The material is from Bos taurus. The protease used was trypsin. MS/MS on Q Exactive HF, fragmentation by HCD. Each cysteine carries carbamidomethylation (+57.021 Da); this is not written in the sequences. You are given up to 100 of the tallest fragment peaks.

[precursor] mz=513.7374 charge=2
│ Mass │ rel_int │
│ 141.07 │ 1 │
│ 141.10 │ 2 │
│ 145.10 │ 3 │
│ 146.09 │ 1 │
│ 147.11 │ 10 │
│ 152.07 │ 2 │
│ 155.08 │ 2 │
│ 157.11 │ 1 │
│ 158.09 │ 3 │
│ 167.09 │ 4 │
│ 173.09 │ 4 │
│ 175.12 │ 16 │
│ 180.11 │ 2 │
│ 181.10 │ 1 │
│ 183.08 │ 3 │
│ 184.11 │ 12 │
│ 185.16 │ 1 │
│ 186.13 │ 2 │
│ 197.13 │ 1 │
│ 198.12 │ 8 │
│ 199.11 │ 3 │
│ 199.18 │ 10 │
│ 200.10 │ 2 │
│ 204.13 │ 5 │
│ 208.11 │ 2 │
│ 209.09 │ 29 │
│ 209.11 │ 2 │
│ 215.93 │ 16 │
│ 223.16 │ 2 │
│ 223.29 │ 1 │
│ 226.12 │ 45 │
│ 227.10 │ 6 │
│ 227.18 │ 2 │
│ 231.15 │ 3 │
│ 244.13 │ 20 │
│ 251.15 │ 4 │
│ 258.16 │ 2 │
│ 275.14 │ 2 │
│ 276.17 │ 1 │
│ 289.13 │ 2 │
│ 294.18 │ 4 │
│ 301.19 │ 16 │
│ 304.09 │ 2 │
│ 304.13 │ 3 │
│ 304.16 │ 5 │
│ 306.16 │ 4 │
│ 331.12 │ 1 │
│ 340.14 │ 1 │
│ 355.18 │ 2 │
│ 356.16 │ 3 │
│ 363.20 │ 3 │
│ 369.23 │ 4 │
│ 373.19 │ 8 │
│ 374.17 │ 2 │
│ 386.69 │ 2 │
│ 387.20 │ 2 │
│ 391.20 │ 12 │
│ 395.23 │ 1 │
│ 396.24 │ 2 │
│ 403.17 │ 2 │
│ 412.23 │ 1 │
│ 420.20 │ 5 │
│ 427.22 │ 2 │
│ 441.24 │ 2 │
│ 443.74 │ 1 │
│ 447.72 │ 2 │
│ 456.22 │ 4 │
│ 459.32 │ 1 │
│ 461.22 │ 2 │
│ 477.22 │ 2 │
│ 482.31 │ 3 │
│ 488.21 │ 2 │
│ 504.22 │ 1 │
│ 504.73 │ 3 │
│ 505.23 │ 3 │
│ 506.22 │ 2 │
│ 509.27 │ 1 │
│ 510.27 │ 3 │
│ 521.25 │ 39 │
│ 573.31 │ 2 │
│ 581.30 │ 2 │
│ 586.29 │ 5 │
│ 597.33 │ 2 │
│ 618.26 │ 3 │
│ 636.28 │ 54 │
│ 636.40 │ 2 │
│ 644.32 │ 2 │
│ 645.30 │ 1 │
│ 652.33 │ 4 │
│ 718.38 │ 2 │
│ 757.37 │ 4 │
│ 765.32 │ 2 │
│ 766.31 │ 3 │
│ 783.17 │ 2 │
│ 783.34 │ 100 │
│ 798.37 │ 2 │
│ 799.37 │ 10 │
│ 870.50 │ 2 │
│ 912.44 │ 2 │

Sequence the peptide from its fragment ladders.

Charge 2+ and m/z 513.7374 put the neutral mass of the precursor at 1025.460 Da.

We read the y series from the C-terminus, starting from water plus a proton (19.018):
y1 175.12: +156.10 = R
y2 306.16: +131.04 = M
y3 420.20: +114.04 = N
y4 521.25: +101.05 = T
y5 636.28: +115.03 = D
y6 783.34: +147.06 = F
Gap from the last y ion to MH+: 243.13 = a gap, perhaps D + K, or R + S

b-ion series, N-terminus onward, starting at 1.007 (a proton):
b2 244.13: +243.12 = a gap, perhaps D + K, or R + S
b3 391.20: +147.07 = F
b4 506.22: +115.02 = D

Putting the steps together: [243.12 Da]FDTNMR. This is not a full sequence.

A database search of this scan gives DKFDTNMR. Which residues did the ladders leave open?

DK weighs 243.122, for the gap of 243.12.
Peptide mass: 1025.460 Da (calculated).

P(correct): 99%
Fragment annotation:
y1-H2O	157.11
y1-NH3	158.09
y1	175.12
b2-H2O	226.12
b2-NH3	227.10
b2	244.13
internal KF	276.17
y2-NH3	289.13
y2	306.16
internal DTN	331.12
a3	363.20
b3-H2O	373.19
b3-NH3	374.17
b3	391.20
y3-NH3	403.17
y3	420.20
y7(2+)	456.22
b4-H2O	488.21
y4-NH3	504.22
precursor-H2O(2+)	504.73
precursor-H2O(2+)+i	505.23
b4	506.22
y4	521.25
y5-H2O	618.26
y5	636.28
y6	783.34